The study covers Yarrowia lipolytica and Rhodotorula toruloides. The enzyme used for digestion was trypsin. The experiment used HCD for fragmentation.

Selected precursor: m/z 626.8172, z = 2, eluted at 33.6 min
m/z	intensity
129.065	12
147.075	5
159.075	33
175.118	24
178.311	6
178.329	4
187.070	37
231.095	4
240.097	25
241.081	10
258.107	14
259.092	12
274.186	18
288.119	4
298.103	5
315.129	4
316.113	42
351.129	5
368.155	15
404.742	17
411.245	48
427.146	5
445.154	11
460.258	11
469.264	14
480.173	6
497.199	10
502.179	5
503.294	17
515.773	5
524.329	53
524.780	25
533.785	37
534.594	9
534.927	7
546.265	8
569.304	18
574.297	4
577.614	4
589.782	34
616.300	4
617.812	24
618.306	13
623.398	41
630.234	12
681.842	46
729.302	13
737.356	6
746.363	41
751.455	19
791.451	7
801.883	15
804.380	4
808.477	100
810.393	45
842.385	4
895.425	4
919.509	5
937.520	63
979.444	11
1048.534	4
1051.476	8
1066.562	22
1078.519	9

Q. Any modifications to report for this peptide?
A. None.

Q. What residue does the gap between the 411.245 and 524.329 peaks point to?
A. Gap 113.084: leucine or isoleucine (L/I), residue mass 113.084.

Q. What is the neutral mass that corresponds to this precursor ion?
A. 1251.620 Da, i.e. (m/z − 1.00728) × 2.

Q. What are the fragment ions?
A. [(175.118, "y1"), (274.186, "y2"), (411.245, "y3"), (524.329, "y4"), (623.398, "y5"), (751.455, "y6"), (808.477, "y7"), (404.742, "y7²⁺"), (937.520, "y8"), (469.264, "y8²⁺"), (1066.562, "y9"), (533.785, "y9²⁺"), (569.304, "y10²⁺"), (187.070, "b2"), (316.113, "b3"), (445.154, "b4"), (502.179, "b5"), (630.234, "b6"), (729.302, "b7"), (842.385, "b8"), (979.444, "b9"), (1078.519, "b10"), (791.451, "y7-NH3"), (919.509, "y8-H2O"), (460.258, "y8-H2O²⁺"), (524.780, "y9-H2O²⁺"), (298.103, "b3-H2O"), (427.146, "b4-H2O"), (159.075, "a2"), (288.119, "a3"), (617.812, "precursor-H2O²⁺"), (618.306, "precursor-NH3²⁺"), (231.095, "internal-EE-CO"), (241.081, "internal-EE-H2O"), (259.092, "internal-EE"), (315.129, "internal-EGQ")]

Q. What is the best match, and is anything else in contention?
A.
- DAEEGQVLHVR - 99%

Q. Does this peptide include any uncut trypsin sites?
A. Count: 0.

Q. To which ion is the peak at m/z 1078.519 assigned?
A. The peak at m/z 1078.519 is b10: the first 10 residues (DAEEGQVLHV), charge 1+.

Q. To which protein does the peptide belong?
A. Cleft lip and palate associated transmembrane protein (FGENESH: predicted gene_12.90, A0A0K3CK40, Rhodotorula toruloides), residues 189 to 199; it is shared, with other genes numbering 1.